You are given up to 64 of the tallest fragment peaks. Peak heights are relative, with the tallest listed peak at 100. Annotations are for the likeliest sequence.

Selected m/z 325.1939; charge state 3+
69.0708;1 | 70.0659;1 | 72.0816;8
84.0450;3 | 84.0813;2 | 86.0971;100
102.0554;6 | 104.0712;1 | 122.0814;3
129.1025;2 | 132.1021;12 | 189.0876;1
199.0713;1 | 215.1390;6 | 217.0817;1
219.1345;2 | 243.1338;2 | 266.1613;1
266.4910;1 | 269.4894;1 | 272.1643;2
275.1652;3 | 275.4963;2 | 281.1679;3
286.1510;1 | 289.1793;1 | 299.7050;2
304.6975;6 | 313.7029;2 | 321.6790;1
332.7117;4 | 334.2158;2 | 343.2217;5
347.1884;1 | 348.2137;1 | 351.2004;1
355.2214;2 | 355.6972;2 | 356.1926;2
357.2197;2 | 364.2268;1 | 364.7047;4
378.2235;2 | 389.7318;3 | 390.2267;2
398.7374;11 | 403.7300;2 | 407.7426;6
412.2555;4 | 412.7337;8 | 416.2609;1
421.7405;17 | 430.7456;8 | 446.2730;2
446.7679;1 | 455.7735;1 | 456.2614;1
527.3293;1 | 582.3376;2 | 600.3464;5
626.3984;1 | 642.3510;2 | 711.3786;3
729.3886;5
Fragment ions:
ion	m/z
y1+	132.1021
y2+	219.1345
y7++	430.7456
b2+	243.1338
b4+	527.3293
b5+	626.3984
b5++	313.7029
b6++	378.2235
b7++	421.7405
y6-H2O++	357.2197
b5-H2O++	304.6975
b7-H2O++	412.7337
a2+	215.1390
int ES-CO	189.0876
int ES-H2O	199.0713
int ES	217.0817
int ER	286.1510
imm. V	72.0816
imm. E-H2O	84.0450
imm. K-NH3	84.0813
imm. L/I	86.0971
imm. E	102.0554
Assignment: LERKVESL
Posterior probability: 99%
Mods: none; Chemical formula: C42H76N12O14; Monoisotopic mass: 972.5604 Da; Precursor error: -0.5 ppm; Share of listed intensity explained: 65%; Bond coverage: 6 of 7; Taxon: Homo sapiens; Observed mass: 972.560 Da; Residues the ladder does not order: R3-K4

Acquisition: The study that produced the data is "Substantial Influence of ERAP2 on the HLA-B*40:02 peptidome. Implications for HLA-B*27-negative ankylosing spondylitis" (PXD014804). The biological material was derived from Homo sapiens. The study asks how the aminopeptidase ERAP2 shapes the peptide repertoire presented by HLA-B*40:02, an MHC class I allele linked to ankylosing spondylitis. HLA-B*40:02-bound peptides from wild-type and CRISPR ERAP2-knockout C1R-B*40:02 transfectant cells were compared by label-free quantitative LC-MS/MS, with three independent preparations per cell line. The peptides under study were measured in the absence of a protease digestion step. Mass spectrometer Q Exactive, fragmentation HCD.